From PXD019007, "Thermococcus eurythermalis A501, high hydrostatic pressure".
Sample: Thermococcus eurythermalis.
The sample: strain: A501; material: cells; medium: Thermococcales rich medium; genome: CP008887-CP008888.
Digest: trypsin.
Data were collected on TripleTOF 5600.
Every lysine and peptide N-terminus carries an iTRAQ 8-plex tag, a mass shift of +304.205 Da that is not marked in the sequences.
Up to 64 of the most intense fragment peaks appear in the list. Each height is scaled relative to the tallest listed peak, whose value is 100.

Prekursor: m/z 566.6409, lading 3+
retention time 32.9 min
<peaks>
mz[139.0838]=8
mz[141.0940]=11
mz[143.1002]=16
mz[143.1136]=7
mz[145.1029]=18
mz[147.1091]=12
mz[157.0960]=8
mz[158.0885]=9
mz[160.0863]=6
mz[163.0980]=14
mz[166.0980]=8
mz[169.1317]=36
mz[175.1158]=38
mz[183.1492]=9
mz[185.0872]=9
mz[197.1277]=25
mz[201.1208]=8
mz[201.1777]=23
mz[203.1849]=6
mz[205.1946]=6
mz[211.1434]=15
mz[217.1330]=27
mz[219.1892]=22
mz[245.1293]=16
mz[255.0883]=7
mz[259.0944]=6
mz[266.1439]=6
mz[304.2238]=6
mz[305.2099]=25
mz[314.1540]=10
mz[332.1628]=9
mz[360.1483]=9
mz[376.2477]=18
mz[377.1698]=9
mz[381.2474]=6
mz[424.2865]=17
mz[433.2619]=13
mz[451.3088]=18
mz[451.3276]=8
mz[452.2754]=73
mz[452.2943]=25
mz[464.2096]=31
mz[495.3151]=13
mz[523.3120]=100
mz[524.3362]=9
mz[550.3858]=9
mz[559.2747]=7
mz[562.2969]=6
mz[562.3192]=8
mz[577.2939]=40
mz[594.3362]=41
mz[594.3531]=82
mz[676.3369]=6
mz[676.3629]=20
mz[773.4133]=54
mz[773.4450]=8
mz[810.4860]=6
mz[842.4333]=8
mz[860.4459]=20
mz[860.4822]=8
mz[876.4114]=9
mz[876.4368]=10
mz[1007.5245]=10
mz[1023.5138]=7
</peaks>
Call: FAAPFSPVISSDR
Match probability: 99%
Theoretical neutral mass: 1696.9091 Da
Error: -4.9 ppm
Intensity explained: 59%
Cleavages seen: 10 of 12
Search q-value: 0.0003
Source protein: DUF2341 domain-containing protein (TEU_04045, A0A097QSX8)
Position in protein: 249-261
Order taken from the database: S10-D12
Labelled peaks: 175.1158 = y1; 464.2096 = y4; 577.2939 = y5; 676.3629 = y6; 773.4133 = y7; 860.4459 = y8; 1007.5245 = y9; 452.2754 = b1; 523.3120 = b2; 594.3531 = b3; 360.1483 = y3-NH3; 559.2747 = y5-H2O; 842.4333 = y8-H2O; 424.2865 = a1; 495.3151 = a2; 169.1317 = internal PV-CO; 197.1277 = internal PV; 201.1208 = internal IS; 217.1330 = internal PF-CO; 245.1293 = internal PF; 332.1628 = internal PFS; 305.2099 = cleaved tag